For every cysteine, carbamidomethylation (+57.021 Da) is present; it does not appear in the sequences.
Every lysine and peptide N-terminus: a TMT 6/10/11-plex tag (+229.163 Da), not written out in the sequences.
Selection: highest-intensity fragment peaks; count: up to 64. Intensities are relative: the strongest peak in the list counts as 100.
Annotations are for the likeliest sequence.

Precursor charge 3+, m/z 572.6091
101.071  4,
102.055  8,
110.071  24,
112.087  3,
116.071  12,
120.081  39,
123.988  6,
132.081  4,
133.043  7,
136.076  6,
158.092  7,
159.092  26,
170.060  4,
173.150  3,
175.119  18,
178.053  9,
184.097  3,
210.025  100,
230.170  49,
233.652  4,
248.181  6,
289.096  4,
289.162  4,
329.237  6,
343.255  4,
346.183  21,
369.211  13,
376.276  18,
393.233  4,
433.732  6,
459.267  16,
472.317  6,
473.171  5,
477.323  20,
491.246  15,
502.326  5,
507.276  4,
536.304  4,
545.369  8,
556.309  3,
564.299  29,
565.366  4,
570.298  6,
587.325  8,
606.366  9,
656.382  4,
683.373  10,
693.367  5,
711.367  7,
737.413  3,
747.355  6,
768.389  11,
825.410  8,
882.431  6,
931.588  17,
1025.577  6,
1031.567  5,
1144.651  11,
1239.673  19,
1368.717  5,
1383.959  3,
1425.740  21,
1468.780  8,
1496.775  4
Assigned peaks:
230.170 cleaved tag
120.081 imm. F
564.299 b_4
346.183 y_4
175.119 y_1
459.267 y_5
768.389 b_6
683.373 a_5
825.410 b_7
587.325 y_6
133.043 imm. C(cam)
711.367 b_5
158.092 y_1-17
747.355 y_7
570.298 y_6-17
882.431 b_8
136.076 imm. Y
507.276 b_3
393.233 b_1
536.304 a_4
101.071 imm. Q
289.162 y_3
112.087 imm. R-17
Possible sequences:
1) YGGGFGGGSCQLGGGR (confidence 0.99)
Modifications: only the fixed ones
Molecular formula: C69[13C]4H111N22[15N]O23S
Explained intensity: 38%

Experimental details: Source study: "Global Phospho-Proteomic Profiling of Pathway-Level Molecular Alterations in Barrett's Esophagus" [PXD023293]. Species: Homo sapiens. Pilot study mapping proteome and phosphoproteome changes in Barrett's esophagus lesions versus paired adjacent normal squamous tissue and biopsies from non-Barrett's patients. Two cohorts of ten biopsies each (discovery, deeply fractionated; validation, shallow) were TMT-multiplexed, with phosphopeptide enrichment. Experimental condition: material: esophageal biopsy; multiplexed: Barrett's esophagus, paired adjacent normal and non-Barrett's control biopsies. Proteins were digested with trypsin. The mass spectrometer used for acquisition was Q Exactive HF-X. Processing: isotope clusters collapsed and converted to charge 1; other peaks left as measured.